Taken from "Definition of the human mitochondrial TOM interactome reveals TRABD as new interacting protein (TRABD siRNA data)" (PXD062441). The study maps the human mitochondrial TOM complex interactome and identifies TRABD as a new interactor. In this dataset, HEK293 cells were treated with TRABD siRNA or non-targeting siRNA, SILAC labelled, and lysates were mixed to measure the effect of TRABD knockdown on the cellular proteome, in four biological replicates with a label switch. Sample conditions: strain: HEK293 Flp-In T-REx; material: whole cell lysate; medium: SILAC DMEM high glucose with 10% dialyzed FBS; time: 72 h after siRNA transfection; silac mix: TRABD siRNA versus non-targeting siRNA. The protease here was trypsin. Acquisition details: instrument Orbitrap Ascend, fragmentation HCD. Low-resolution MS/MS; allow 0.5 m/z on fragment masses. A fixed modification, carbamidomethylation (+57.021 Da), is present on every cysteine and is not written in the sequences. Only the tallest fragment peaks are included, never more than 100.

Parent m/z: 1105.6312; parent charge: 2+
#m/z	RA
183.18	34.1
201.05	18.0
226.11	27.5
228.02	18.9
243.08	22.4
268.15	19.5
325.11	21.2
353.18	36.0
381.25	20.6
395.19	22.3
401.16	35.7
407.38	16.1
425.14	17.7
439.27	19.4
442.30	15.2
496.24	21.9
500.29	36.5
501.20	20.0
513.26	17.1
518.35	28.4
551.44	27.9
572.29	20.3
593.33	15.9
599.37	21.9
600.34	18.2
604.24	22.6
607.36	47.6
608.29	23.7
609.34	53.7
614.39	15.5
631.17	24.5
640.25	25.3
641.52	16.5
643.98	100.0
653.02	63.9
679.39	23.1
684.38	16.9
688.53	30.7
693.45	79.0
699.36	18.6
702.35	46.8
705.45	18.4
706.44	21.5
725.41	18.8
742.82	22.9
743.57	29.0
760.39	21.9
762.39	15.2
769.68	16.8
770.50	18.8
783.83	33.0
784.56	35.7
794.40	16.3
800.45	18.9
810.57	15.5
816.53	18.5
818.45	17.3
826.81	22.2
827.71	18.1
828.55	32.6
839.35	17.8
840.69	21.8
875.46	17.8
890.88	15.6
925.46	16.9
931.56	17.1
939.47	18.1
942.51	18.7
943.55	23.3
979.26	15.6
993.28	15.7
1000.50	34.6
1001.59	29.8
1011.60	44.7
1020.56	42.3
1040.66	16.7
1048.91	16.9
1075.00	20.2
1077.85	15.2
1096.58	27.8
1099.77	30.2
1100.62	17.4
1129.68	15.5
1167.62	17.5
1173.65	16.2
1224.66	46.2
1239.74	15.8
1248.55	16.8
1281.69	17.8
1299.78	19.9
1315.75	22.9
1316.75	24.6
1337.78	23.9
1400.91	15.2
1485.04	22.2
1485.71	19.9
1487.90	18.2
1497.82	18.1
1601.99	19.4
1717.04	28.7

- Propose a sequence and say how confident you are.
  IGPILDNSTLQSEVK[+8.0142]PILEK[+8.0142], firm, 99%

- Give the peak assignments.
  268.15 is b3, 353.18 is a4, 381.25 is b4, 607.36 is y5, 608.29 is y5 isotope, 609.34 is b6, 705.45 is b7-H2O, 706.44 is b7-NH3, 743.57 is y6, 810.57 is b8, 1020.56 is y18++, 1096.58 is parent-H2O++, 1239.74 is b12, 1299.78 is y11, 1400.91 is y12, 1487.90 is y13, 1601.99 is y14, 1717.04 is y15

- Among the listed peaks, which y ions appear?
  y5, y6, y11, y12, y13, y14, y15 and y18.

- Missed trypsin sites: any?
  Zero missed sites.